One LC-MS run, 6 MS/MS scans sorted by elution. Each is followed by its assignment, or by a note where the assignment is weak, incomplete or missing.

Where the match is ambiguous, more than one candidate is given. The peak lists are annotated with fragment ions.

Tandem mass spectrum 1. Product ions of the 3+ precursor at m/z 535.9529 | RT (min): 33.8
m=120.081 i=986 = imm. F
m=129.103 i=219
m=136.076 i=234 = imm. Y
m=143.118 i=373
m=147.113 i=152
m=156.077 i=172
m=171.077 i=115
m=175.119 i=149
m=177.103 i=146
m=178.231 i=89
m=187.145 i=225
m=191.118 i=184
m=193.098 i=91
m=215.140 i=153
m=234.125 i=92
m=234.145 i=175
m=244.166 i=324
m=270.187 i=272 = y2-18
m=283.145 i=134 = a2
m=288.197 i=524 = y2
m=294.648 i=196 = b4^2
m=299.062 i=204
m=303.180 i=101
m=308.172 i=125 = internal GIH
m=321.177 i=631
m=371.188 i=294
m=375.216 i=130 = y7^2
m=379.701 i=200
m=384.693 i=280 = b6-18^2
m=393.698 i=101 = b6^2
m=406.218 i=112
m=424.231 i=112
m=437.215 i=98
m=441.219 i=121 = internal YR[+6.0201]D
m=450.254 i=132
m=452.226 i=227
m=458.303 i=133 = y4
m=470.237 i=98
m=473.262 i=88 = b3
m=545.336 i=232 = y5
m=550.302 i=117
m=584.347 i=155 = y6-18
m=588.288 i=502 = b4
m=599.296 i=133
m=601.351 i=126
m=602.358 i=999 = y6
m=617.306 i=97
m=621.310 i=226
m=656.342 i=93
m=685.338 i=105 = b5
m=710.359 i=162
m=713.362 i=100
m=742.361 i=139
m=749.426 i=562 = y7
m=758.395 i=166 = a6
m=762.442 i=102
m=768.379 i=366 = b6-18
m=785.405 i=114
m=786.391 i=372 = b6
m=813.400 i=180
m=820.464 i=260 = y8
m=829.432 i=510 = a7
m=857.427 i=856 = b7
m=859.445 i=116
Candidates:
  FYR[+6.0201]DPTAFGSGIHK[+4.0251] - confident, 99%
Monoisotopic mass: 1604.8345 Da; Cleavages seen: 9 of 13

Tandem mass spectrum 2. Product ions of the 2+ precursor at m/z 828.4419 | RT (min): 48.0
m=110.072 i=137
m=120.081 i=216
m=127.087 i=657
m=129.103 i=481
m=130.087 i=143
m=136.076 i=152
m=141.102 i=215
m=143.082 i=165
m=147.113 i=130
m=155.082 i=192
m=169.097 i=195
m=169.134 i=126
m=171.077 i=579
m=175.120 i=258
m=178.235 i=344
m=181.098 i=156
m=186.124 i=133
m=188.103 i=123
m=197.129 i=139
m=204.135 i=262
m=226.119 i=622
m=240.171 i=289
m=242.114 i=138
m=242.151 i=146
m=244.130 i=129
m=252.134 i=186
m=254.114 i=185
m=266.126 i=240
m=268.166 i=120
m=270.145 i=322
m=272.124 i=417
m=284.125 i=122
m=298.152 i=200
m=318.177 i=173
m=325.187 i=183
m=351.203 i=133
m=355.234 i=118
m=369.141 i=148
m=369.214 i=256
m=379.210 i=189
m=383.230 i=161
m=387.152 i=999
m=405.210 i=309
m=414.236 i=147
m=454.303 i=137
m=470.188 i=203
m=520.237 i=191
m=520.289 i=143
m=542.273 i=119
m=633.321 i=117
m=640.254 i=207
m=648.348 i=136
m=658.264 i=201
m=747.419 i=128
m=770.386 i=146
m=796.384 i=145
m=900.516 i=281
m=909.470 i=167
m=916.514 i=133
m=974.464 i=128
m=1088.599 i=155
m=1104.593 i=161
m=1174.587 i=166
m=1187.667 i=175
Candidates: unknown

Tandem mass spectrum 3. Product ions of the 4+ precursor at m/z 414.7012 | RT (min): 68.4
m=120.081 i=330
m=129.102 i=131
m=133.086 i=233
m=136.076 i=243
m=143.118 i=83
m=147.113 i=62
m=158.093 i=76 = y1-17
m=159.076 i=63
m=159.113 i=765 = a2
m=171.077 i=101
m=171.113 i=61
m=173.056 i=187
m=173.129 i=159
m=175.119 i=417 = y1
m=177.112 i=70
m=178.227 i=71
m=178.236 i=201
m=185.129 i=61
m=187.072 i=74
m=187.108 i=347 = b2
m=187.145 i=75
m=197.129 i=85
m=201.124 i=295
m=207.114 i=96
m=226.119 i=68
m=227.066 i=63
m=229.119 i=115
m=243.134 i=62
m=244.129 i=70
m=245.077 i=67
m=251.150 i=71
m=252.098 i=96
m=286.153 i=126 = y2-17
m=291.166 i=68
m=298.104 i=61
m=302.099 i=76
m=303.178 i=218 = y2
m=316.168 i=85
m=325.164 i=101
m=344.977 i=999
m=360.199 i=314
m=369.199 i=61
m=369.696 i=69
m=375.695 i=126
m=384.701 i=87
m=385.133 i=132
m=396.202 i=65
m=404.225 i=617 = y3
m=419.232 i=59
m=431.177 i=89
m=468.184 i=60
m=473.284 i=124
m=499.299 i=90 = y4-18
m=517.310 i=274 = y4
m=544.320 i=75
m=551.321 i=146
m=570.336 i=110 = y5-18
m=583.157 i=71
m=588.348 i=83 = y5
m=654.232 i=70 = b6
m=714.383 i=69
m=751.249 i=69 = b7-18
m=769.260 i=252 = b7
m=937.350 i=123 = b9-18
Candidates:
  SVEDAQDVSLALTQR with an aluminium ion in place of three protons (+23.958 Da); the site is not settled - fairly confident, 90%

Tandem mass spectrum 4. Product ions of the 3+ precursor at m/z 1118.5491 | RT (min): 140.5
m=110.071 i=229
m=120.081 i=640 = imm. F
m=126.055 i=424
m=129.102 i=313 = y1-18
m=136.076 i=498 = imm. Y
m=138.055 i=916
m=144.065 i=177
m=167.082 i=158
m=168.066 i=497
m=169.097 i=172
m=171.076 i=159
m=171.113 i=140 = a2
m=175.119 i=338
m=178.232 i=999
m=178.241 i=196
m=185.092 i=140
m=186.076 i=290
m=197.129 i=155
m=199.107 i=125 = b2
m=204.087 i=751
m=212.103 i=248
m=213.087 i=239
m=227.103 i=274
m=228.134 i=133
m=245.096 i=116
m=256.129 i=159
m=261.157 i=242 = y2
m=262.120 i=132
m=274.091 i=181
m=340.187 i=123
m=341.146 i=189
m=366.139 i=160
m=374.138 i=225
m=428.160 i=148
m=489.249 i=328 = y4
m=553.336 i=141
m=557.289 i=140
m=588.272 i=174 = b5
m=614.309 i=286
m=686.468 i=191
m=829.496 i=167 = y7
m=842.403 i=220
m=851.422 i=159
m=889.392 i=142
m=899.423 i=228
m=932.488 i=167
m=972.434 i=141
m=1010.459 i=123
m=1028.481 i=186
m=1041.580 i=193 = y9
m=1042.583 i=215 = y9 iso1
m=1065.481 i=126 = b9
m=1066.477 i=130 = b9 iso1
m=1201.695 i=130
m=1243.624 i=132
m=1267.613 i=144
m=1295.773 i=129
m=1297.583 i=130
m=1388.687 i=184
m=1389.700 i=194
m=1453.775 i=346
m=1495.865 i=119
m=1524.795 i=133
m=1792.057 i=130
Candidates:
  TPM[+15.9949]EIFVC[+57.0215]AYFMPASPNPELPDVKLPMNK as its M+1 isotope - tentative, 55%
  another sequence or form - tentative, 45%

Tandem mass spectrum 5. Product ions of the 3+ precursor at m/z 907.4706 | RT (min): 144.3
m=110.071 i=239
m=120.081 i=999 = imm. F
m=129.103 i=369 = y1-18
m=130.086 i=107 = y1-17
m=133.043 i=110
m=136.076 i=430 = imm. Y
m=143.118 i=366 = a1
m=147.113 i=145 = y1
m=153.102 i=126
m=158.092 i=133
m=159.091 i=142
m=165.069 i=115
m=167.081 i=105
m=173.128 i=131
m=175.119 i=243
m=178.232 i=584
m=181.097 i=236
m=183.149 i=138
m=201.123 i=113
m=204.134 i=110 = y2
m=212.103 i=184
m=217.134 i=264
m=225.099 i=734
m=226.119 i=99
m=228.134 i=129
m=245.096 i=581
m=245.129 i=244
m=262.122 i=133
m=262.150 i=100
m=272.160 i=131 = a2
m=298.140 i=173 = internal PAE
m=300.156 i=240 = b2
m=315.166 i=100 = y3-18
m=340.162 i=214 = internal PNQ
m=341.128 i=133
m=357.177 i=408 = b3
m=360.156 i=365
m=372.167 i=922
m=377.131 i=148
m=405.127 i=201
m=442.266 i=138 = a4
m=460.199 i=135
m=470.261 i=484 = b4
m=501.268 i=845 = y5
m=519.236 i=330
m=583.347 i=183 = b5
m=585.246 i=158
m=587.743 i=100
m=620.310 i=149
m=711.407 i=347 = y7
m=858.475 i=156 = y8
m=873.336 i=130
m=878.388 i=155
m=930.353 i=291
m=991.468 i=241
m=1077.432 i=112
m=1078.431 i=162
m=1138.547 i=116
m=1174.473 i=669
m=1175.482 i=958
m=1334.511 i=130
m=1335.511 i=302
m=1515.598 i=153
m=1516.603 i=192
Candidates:
  [+57.0215]-LEGLLLGYGSNVSPNQYFPLPAEGK - tentative, 40%
  another sequence or form - tentative, 60%

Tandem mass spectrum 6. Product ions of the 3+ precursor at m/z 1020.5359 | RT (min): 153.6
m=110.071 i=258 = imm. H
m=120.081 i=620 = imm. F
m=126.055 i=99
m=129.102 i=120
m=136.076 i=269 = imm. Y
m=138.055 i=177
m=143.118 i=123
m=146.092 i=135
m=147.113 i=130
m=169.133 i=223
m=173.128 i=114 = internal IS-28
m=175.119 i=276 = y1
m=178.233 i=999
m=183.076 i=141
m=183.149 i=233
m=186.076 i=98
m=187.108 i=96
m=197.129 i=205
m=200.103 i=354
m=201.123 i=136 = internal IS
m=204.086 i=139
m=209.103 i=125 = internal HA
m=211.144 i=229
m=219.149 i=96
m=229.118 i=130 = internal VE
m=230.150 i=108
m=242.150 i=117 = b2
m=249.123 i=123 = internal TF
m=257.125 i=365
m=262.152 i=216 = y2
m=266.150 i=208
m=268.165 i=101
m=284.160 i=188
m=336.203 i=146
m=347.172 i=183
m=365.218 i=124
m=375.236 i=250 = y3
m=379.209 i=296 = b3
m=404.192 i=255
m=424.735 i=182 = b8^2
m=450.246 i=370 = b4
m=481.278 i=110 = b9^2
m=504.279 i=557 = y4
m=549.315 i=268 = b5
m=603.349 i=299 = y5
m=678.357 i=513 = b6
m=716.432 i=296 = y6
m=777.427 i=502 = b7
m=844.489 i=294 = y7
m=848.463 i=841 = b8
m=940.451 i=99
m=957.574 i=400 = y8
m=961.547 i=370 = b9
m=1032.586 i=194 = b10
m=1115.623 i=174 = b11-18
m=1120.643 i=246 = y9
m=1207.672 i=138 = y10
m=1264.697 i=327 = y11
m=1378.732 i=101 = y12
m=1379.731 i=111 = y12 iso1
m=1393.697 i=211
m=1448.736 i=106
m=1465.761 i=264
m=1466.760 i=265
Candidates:
  [+43.0058]-VVHAVEVALATFNAESNGSYLQLVEISR - fairly confident, 90%
Monoisotopic mass: 3058.5724 Da; Cleavages seen: 21 of 27

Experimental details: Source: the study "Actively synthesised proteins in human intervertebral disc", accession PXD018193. The sample comes from Homo sapiens. Conditions of this sample: material: nucleus pulposus; clinical group: adolescent idiopathic scoliosis (young, non-degenerated); treatment: ex vivo explant culture with heavy arginine and lysine in hypoxia (1% oxygen); time: 7 days; medium: arginine- and lysine-free alpha-MEM with 10% dialysed FBS, Arg6 and Lys4. The protein sample was treated with trypsin for digestion. The spectra come from Orbitrap Fusion Lumos, and fragmentation was by HCD.